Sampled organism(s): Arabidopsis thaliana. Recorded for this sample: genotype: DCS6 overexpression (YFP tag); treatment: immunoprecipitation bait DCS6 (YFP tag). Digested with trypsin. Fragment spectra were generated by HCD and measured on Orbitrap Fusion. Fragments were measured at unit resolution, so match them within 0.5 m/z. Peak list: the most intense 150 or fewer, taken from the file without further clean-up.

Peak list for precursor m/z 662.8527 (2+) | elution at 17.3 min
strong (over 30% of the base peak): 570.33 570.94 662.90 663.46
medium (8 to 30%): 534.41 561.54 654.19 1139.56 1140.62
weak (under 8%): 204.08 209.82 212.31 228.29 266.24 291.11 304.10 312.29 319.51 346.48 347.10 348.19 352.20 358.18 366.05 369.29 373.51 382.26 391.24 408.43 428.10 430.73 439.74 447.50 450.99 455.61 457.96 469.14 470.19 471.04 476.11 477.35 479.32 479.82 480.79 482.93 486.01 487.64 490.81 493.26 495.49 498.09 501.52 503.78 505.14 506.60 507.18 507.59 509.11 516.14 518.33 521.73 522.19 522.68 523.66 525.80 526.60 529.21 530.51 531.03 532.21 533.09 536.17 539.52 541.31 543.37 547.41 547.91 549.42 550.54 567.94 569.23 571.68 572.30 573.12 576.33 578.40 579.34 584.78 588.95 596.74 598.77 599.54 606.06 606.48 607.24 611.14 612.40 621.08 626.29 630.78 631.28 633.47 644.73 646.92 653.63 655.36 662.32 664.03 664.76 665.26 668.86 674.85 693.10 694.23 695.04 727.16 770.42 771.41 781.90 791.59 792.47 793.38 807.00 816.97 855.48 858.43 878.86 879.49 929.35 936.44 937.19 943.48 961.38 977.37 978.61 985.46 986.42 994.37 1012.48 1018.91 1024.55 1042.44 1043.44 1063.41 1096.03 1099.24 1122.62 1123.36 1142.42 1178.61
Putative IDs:
- GKPGGGTHVSVGSGK	0.99
Mods: none
Explained intensity: 39%
Backbone bonds with an ion: 9 of 14
Order not fixed by the main ion series: G1-K2, G5-T7, S10-V11, S13-G14
Assigned peaks: 291.11 [y3], 348.19 [y4], 534.41 [y6], 633.47 [y7], 770.42 [y8], 985.46 [y11], 493.26 [y11 2+], 1042.44 [y12], 521.73 [y12 2+], 1139.56 [y13], 570.33 [y13 2+], 791.59 [b9], 977.37 [b11], 1178.61 [b14], 1122.62 [y13-NH3], 561.54 [b13 2+ or y13-H2O 2+], 654.19 [prec-H2O 2+], 771.41 [y8 M+1], 1043.44 [y12 M+1], 1140.62 [y13 M+1]